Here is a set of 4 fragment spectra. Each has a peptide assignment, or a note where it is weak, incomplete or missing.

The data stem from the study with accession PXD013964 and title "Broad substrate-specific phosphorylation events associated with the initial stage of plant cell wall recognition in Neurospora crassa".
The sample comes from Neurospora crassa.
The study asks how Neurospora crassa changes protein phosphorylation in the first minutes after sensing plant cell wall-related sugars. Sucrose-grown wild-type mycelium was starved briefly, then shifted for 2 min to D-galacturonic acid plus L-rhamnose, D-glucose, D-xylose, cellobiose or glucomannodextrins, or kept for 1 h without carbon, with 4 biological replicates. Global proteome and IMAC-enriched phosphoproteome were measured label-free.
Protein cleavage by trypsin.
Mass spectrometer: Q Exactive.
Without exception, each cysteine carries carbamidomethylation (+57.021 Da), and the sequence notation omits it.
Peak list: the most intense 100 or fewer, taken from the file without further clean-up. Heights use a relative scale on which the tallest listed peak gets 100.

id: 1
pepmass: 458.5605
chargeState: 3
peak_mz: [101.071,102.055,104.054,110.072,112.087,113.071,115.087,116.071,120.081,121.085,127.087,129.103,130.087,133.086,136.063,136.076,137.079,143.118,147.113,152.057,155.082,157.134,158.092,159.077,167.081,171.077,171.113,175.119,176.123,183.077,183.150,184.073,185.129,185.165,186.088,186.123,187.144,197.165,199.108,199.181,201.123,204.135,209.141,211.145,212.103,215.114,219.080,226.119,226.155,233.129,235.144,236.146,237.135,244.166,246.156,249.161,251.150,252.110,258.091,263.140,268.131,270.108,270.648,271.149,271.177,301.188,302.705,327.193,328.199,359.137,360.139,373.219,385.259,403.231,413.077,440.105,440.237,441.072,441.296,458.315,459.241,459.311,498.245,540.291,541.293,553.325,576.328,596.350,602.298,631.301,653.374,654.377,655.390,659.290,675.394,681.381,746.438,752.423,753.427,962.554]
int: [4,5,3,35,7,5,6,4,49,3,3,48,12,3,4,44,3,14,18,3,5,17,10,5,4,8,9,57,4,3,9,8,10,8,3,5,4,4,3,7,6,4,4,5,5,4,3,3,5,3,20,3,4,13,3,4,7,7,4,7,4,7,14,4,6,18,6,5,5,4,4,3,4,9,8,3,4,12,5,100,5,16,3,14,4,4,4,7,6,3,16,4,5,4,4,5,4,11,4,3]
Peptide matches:
1. GGHPYFIPCTPK (0.85)
2. none of these (0.15)
Share of listed intensity explained: 28%
Annotation:
110.072 imm H
120.081 imm F
121.085 imm F 13C
129.103 y1-H2O
130.087 y1-NH3
136.076 imm Y
137.079 imm Y 13C
147.113 y1
226.155 y2-H2O
244.166 y2
252.110 b3
359.137 internal-PCT
602.298 y5
631.301 a6
659.290 b6

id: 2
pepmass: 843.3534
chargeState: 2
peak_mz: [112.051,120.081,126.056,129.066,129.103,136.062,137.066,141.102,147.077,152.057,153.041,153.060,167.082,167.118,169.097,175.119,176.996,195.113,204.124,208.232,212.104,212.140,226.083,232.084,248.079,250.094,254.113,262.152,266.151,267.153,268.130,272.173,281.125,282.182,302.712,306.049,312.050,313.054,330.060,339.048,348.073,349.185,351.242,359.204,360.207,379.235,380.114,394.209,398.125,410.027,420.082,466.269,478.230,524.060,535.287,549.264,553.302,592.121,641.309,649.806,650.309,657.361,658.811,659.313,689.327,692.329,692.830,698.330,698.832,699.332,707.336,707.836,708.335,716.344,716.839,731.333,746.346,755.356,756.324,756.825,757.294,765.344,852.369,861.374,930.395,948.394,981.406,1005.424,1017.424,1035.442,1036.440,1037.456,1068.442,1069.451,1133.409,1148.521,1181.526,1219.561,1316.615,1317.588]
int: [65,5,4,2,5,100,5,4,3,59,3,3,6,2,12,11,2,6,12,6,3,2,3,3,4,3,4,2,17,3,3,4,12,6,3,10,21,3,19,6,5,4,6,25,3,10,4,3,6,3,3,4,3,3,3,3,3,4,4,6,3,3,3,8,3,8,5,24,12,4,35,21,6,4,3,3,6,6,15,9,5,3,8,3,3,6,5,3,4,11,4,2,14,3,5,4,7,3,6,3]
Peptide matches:
1. SSPPALSSSDSGSS(ph)PSR (0.65)
2. SSPPALSSSDS(ph)GSSPSR (0.15)
3. SSPPALSSSDSGS(ph)SPSR (0.10)
Same sequence; the site is what is uncertain.
Annotation (first sequence):
147.077 a2
175.119 y1
254.113 b3-H2O
262.152 y2
266.151 internal-PPA
267.153 internal-PPA 13C
282.182 internal-PAL
359.204 y3
360.207 y3 13C
379.235 internal-PPAL
466.269 internal-PPALS
535.287 b6-H2O
553.302 b6
658.811 y14-H3PO4++
659.313 y7-H3PO4
707.336 y15-H3PO4++
707.836 y15-H3PO4++ 13C
708.335 y15-H3PO4++ 13C2
756.324 y15++
756.825 y15++ 13C
757.294 y7
861.374 y9-H3PO4
948.394 y10-H3PO4
1035.442 y11-H3PO4
1036.440 y11-H3PO4 13C
1133.409 y11
1148.521 y12-H3PO4
1219.561 y13-H3PO4
1316.615 y14-H3PO4

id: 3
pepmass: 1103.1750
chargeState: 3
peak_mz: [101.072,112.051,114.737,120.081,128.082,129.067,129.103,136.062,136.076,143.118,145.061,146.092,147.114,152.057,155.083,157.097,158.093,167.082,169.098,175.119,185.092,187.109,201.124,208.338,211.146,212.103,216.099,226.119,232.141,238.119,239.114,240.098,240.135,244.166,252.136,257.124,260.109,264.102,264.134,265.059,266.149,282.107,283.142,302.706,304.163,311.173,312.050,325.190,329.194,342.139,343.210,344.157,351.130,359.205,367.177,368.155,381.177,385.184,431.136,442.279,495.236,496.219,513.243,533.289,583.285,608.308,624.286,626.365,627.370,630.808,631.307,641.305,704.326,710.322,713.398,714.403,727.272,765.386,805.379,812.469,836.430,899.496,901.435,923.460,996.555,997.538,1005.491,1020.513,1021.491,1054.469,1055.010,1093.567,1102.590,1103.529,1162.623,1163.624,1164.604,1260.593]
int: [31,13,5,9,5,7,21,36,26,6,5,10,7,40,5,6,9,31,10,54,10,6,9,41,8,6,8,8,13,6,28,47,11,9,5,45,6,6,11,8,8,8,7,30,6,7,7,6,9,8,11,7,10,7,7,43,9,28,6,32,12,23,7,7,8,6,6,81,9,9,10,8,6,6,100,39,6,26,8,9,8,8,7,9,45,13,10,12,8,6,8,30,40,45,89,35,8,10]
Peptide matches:
1. GSISQQMQQQQQQQQQYPS(ph)PSVSPSPLGR (0.90)
Share of listed intensity explained: 41%
Annotation:
101.072 imm Q
136.076 imm Y
145.061 b2
158.093 y1-NH3
175.119 y1
232.141 y2
240.135 b3-H2O
344.157 internal-SQQ
385.184 internal-QQQ
442.279 y4
513.243 internal-QQQQ
533.289 y11-H3PO4++
583.285 b6-H2O
626.365 y6
627.370 y6 13C
630.808 y12++
631.307 y12++ 13C
713.398 y7
714.403 y7 13C
812.469 y8
899.496 y9
996.555 y10
1162.623 y12-H3PO4
1163.624 y12-H3PO4 13C
1260.593 y12

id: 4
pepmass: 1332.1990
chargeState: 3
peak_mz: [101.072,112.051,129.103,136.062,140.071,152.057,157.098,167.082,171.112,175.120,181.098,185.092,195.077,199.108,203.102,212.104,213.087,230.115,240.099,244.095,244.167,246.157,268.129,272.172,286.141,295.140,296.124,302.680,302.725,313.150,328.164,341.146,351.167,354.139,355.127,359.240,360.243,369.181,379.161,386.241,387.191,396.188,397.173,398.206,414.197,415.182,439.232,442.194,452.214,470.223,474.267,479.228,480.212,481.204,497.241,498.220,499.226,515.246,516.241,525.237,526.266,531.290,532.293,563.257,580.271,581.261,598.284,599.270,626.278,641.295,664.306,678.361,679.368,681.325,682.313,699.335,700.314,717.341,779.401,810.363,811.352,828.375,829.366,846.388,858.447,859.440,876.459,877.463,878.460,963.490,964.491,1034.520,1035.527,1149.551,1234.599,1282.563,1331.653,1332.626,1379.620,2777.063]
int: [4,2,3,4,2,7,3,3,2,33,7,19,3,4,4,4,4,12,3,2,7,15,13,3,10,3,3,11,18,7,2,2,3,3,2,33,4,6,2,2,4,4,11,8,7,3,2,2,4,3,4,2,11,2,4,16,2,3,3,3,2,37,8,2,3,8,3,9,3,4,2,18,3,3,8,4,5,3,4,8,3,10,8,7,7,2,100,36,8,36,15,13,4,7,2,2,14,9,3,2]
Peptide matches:
1. QTTTTTTEPTAQQDQES(ph)NDNNDDDDDASPTFGDLAR (0.35)
2. QTTTTTTEPT(ph)AQQDQESNDNNDDDDDASPTFGDLAR (0.25)
3. QTTTTTT(ph)EPTAQQDQESNDNNDDDDDASPTFGDLAR (0.15)
4. QTTTTT(ph)TEPTAQQDQESNDNNDDDDDASPTFGDLAR (0.10)
Same sequence; the site is what is uncertain.
Annotation (first sequence):
101.072 a1
157.098 internal-SP-CO
167.082 internal-SP-H2O
171.112 internal-PT-CO
175.120 y1
181.098 internal-PT-H2O
185.092 internal-SP
199.108 internal-PT
203.102 internal-TT
212.104 b2-H2O
213.087 b2-NH3
230.115 b2
244.095 internal-QD
246.157 y2
268.129 internal-SPT-H2O
286.141 internal-SPT
313.150 b3-H2O
328.164 internal-AQQ
359.240 y3
360.243 y3 13C
398.206 internal-PTAQ
414.197 b4-H2O
415.182 b4-NH3
474.267 y4
515.246 b5-H2O
516.241 b5-NH3
526.266 internal-PTAQQ
531.290 y5
532.293 y5 13C
678.361 y6
679.368 y6 13C
717.341 b7-H2O
779.401 y7
846.388 b8-H2O
858.447 y8-H2O
859.440 y8-NH3
876.459 y8
877.463 y8 13C
878.460 y8 13C2
963.490 y9
964.491 y9 13C
1034.520 y10
1035.527 y10 13C
1149.551 y11
1379.620 y13